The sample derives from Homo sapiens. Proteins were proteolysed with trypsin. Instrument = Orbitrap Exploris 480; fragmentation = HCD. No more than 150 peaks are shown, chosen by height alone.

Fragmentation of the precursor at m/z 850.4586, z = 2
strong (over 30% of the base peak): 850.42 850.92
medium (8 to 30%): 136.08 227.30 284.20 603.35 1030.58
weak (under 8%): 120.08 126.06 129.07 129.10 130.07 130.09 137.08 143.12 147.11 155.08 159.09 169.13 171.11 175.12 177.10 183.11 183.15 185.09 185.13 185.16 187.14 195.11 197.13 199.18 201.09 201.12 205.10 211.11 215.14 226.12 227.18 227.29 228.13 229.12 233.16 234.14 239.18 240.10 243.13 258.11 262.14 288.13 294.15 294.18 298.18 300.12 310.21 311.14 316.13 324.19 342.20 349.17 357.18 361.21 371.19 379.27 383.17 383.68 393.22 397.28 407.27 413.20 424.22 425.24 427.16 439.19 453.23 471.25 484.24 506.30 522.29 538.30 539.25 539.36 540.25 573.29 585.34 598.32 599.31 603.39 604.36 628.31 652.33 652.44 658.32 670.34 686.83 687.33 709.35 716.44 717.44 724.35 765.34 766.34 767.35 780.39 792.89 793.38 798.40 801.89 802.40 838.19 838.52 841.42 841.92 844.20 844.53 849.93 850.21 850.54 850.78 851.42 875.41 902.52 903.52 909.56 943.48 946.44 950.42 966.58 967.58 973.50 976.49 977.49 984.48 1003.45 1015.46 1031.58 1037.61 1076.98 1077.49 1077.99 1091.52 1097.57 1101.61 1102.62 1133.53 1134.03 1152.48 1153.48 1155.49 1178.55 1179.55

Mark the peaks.
147.11 y1 +K | 294.15 y2 +M(ox) | 393.22 y3 +V | 506.30 y4 +L | 603.35 y5 +P | 716.44 y6 +I | 902.52 y7 +W | 1030.58 y9 +GA | 1101.61 y10 +A | 229.12 b2 +EV | 342.20 b3 +L | 471.25 b4 +E | 670.34 b6 +QA | 798.40 b8 +GA | 984.48 b9 +W | 1097.57 b10 +I | 129.10 y1-H2O | 130.09 y1-NH3 | 539.36 y5-CH4SO | 652.44 y6-CH4SO | 838.52 y7-CH4SO | 909.56 y8-CH4SO | 966.58 y9-CH4SO | 1037.61 y10-CH4SO | 211.11 b2-H2O | 324.19 b3-H2O | 453.23 b4-H2O | 652.33 b6-H2O | 709.35 b7-H2O | 780.39 b8-H2O | 201.12 a2 | 310.21 internal PLV | 371.19 internal LEQ | 159.09 immonium W | 604.36 y5 isotope | 717.44 y6 isotope | 903.52 y7 isotope | 967.58 y9-CH4SO isotope | 1031.58 y9 isotope | 1102.62 y10 isotope

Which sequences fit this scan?
1. EVLEQAGAWIPLVM(ox)K [high, 99%]